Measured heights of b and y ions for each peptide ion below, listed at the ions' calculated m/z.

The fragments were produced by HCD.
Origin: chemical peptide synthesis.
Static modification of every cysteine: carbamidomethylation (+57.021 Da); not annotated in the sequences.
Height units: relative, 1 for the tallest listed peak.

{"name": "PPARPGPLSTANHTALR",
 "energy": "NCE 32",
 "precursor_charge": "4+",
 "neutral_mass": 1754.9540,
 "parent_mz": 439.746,
 "mass": [175.12, 195.11, 288.20, 288.67, 299.18, 356.20, 359.24, 391.72, 393.73, 432.90, 437.25, 460.29, 485.76, 487.77, 521.29, 523.29, 542.30, 553.64, 576.33, 580.31, 590.83, 597.35, 667.86, 711.39, 781.43, 782.43, 786.46, 883.47, 970.51, 1045.58],
 "rel_int": [0.220, 0.020, 0.050, 0.140, 0.220, 0.100, 0.340, 0.040, 0.020, 0.010, 0.030, 0.730, 0.080, 0.090, 0.070, 0.110, 0.390, 1.000, 0.040, 0.200, 0.010, 0.230, 0.070, 0.240, 0.050, 0.150, 0.010, 0.060, 0.100, 0.010],
 "label": ["y(1)", "b(2)", "y(2)", "b(6)++", "y(5)++", "y(6)++", "y(3)", "y(7)++", "b(8)++", "b(13)+++", "b(9)++", "y(4)", "y(9)++", "b(10)++", "y(15)+++", "b(11)++", "y(10)++", "y(16)+++", "b(6)", "b(12)++", "y(11)++", "y(5)", "y(13)++", "y(6)", "y(15)++", "y(7)", "b(8)", "y(8)", "y(9)", "b(11)"]}

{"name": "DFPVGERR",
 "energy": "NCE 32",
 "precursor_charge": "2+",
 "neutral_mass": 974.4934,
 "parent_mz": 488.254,
 "mass": [175.12, 259.15, 263.10, 308.68, 331.22, 357.21, 360.16, 430.74, 517.28, 616.35, 713.41],
 "rel_int": [0.120, 0.010, 0.040, 0.010, 0.080, 0.630, 0.020, 1.000, 0.050, 0.040, 0.080],
 "label": ["y(1)", "y(4)++", "b(2)", "y(5)++", "y(2)", "y(6)++", "b(3)", "y(7)++", "y(4)", "y(5)", "y(6)"]}

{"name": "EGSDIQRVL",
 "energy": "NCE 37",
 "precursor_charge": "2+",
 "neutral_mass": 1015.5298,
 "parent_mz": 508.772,
 "mass": [132.10, 187.07, 231.17, 387.27, 389.13, 515.33, 628.41, 743.44, 786.37, 830.47, 887.49],
 "rel_int": [0.340, 0.120, 0.040, 0.340, 0.030, 1.000, 0.480, 0.260, 0.030, 0.140, 0.120],
 "label": ["y(1)", "b(2)", "y(2)", "y(3)", "b(4)", "y(4)", "y(5)", "y(6)", "b(7)", "y(7)", "y(8)"]}

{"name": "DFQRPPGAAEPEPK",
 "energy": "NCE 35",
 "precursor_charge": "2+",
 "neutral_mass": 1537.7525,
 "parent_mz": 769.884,
 "mass": [147.11, 244.17, 263.10, 373.21, 391.16, 435.22, 470.26, 470.74, 535.26, 547.26, 712.37, 798.40, 869.43, 895.45, 940.46, 992.50, 1069.51, 1166.56, 1295.60],
 "rel_int": [0.130, 1.000, 0.020, 0.010, 0.010, 0.020, 0.170, 0.030, 0.020, 0.160, 0.050, 0.020, 0.040, 0.010, 0.080, 0.070, 0.300, 0.020, 0.190],
 "label": ["y(1)", "y(2)", "b(2)", "y(3)", "b(3)", "b(8)++", "y(4)", "b(9)++", "b(10)++", "b(4)", "y(13)++", "y(8)", "b(8)", "y(9)", "b(9)", "y(10)", "b(10)", "b(11)", "b(12)"]}

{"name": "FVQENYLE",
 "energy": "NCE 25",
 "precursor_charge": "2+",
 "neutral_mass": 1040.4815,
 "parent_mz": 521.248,
 "mass": [148.06, 247.14, 261.14, 375.20, 504.25, 538.25, 618.29, 781.35, 795.35, 894.44],
 "rel_int": [1.000, 0.070, 0.280, 0.090, 0.040, 0.040, 0.290, 0.830, 0.040, 0.130],
 "label": ["y(1)", "b(2)", "y(2)", "b(3)", "b(4)", "y(4)", "b(5)", "b(6)", "y(6)", "b(7)"]}

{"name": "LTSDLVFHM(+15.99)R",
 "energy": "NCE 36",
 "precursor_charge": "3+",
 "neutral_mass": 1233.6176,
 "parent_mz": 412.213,
 "mass": [175.12, 215.14, 230.11, 303.64, 322.15, 353.18, 409.72, 417.20, 459.21, 467.23, 606.28, 705.35, 818.43, 933.46],
 "rel_int": [0.750, 0.250, 0.208, 0.250, 0.250, 0.250, 0.083, 0.208, 0.583, 0.083, 1.000, 0.417, 0.083, 0.042],
 "label": ["y(1)", "b(2)", "y(3)++", "y(4)++", "y(2)", "y(5)++", "y(6)++", "b(4)", "y(3)", "y(7)++", "y(4)", "y(5)", "y(6)", "y(7)"]}

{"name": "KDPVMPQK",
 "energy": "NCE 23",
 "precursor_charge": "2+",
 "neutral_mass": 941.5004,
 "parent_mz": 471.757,
 "mass": [147.11, 244.13, 350.20, 372.22, 407.71, 440.25, 503.26, 571.29, 602.33, 668.34, 699.39, 796.40, 814.41],
 "rel_int": [0.080, 0.330, 0.140, 0.190, 0.020, 0.020, 0.070, 0.120, 0.020, 0.020, 1.000, 0.100, 0.440],
 "label": ["y(1)", "b(2)", "y(6)++", "y(3)", "y(7)++", "b(4)", "y(4)", "b(5)", "y(5)", "b(6)", "y(6)", "b(7)", "y(7)"]}

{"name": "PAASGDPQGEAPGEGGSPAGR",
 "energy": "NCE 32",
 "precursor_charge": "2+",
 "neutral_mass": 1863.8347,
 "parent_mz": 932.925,
 "mass": [169.10, 175.12, 232.14, 240.13, 327.17, 384.19, 400.23, 499.21, 544.28, 601.31, 683.82, 724.33, 787.37, 848.88, 884.42, 910.39, 955.46, 981.43, 1084.50, 1141.52, 1269.58, 1366.63, 1481.66, 1538.68, 1625.71],
 "rel_int": [0.180, 0.060, 0.050, 0.190, 0.080, 0.050, 0.180, 0.790, 0.050, 0.150, 0.280, 0.090, 0.060, 0.040, 0.820, 0.110, 0.410, 0.190, 0.090, 0.280, 0.060, 1.000, 0.040, 0.080, 0.090],
 "label": ["b(2)", "y(1)", "y(2)", "b(3)", "b(4)", "b(5)", "y(4)", "b(6)", "y(6)", "y(7)", "y(15)++", "b(8)", "y(9)", "y(19)++", "y(10)", "b(10)", "y(11)", "b(11)", "y(12)", "y(13)", "y(14)", "y(15)", "y(16)", "y(17)", "y(18)"]}